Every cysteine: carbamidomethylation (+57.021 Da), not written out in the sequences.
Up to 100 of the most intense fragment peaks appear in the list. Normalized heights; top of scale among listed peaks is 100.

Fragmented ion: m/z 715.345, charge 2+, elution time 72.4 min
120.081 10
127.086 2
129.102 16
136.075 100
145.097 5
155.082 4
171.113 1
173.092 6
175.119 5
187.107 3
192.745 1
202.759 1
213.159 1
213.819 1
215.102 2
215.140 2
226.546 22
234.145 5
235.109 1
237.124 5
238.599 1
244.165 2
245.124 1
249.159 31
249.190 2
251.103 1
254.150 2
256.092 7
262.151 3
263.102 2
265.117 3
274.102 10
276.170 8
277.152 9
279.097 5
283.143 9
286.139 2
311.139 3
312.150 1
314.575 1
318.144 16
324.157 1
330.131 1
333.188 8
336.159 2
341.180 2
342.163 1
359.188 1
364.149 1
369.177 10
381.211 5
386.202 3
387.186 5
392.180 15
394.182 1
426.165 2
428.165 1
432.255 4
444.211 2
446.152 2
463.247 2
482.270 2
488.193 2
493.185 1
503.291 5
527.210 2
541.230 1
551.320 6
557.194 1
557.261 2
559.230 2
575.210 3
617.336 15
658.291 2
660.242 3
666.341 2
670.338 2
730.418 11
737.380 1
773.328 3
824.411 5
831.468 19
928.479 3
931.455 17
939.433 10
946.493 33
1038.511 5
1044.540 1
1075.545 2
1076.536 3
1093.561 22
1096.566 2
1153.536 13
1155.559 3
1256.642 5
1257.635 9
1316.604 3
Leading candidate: LYDVDSADGIFKS [99%]
Calculated mass: 1428.6773 Da
Matched intensity: 40%
Bond coverage: 10 of 12
Protein match: Aspartate carbamoyltransferase (Ferpe_0278, H9UA76)
Position in protein: 406-418
Neutral mass: 1428.675 Da
Termini: one end was not made by the enzyme
Order not fixed by the main ion series: G9-I10, K12-S13
Ion assignments:
| m/z | ion |
|---|---|
| 136.075 | Y immonium |
| 249.159 | a2 |
| 392.180 | b3 |
| 1153.536 | y11 |
| 274.102 | internal DSA |
| 120.081 | F immonium |
| 939.433 | y9 |
| 277.152 | b2 |
| 256.092 | internal DSA-H2O |
| 551.320 | y5 |
| 381.211 | y3 |
| 1038.511 | y10 |
| 234.145 | y2 |
| 824.411 | y8 |
| 1316.604 | y12 |
| 286.139 | internal DGI |
| 666.341 | y6 |
| 330.131 | internal DVD |
| 737.380 | y7 |

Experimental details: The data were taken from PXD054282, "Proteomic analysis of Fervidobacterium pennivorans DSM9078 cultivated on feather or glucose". The specimen is from Fervidobacterium pennivorans DSM 9078. Conditions of this sample: strain: DSM 9078; genome: CP003260. Digest: trypsin. Instrument used: Orbitrap Exploris 480.